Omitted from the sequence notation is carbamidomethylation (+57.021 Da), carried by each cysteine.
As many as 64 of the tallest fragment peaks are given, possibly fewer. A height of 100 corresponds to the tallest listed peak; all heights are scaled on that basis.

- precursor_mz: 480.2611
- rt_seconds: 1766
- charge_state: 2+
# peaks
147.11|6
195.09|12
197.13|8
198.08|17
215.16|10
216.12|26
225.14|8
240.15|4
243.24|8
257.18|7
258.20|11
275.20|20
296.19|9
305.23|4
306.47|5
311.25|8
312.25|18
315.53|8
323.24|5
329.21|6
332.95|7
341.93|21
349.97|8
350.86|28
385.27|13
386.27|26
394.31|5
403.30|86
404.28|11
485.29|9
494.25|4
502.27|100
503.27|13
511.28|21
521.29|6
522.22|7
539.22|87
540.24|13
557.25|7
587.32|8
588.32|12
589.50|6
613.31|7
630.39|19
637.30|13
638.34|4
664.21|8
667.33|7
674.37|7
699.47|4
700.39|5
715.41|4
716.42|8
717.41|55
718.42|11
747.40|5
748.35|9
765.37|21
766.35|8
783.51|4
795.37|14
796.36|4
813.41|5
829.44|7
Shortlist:
1. ELSQVQQK (0.99)
Calculated monoisotopic mass: 958.5084 Da; Error: -0.7 ppm; Backbone bonds with an ion: 6 of 7; Source protein: UvrABC system protein A (B9G79_17500, A0A1Z3NCS7); Protein positions: 879-886; Taxon: Bdellovibrio bacteriovorus; Neutral mass: 958.508 Da; Order not shown by the fragments: E1-L2
Fragment annotation: y1 (147.11) | a2 (215.16) | b2-H2O (225.14) | b2 (243.24) | y2-H2O (257.18) | y2-NH3 (258.20) | y2 (275.20) | b3-H2O (312.25) | y3-H2O (385.27) | y3-NH3 (386.27) | y3 (403.30) | y3 isotope (404.28) | y4-NH3 (485.29) | y4 (502.27) | y4 isotope (503.27) | b5-H2O (539.22) | b5 (557.25) | y5-NH3 (613.31) | y5 (630.39) | b6-H2O (667.33) | y6-H2O (699.47) | y6-NH3 (700.39) | y6 (717.41) | y6 isotope (718.42) | b7-H2O (795.37) | b7 (813.41)

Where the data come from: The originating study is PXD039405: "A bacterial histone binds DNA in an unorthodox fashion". Experimental condition: organism: Bdellovibrio bacteriovorus; material: cells; extract: sucrose gradient top fraction (soluble cytosolic proteins); method: LTQ Orbitrap Velos, CID, 120 min stepped gradient. Peptides were produced with trypsin as the protease. Method used for fragmentation: CID. MS2 resolution: low (0.5 m/z tolerance).